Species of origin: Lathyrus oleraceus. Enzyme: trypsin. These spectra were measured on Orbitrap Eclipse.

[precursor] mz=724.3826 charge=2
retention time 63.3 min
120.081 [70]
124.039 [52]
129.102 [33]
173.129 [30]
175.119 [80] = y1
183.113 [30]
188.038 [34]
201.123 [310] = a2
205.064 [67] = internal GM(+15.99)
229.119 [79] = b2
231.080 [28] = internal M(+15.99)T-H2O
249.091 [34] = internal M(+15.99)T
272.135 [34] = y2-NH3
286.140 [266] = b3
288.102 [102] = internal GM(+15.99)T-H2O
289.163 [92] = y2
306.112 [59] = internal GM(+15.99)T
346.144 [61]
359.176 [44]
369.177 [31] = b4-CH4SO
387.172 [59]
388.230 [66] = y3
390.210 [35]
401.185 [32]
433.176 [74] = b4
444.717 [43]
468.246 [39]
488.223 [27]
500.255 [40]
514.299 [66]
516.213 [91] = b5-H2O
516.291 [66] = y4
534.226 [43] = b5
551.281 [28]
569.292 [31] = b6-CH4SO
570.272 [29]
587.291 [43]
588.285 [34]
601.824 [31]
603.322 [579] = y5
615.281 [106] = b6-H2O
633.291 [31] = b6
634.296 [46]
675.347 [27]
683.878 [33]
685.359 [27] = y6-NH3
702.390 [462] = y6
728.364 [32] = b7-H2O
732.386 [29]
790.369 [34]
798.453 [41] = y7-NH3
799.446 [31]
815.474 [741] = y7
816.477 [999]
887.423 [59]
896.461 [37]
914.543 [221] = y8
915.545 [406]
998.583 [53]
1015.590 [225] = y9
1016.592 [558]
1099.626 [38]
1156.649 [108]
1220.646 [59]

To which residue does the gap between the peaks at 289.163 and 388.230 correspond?
The distance between the peaks is 99.067, which fits the residue mass of valine (V), 99.068.

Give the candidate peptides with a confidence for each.
DLGM(+15.99)TVLVSQVNR
Estimated confidence: almost certain, 99%
Close rivals: n/a

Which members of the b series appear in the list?
b2, b3, b4, b5 and b6.

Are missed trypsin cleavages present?
Zero.

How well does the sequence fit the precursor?
A theoretical m/z of 724.3823 puts the error at +0.4 ppm.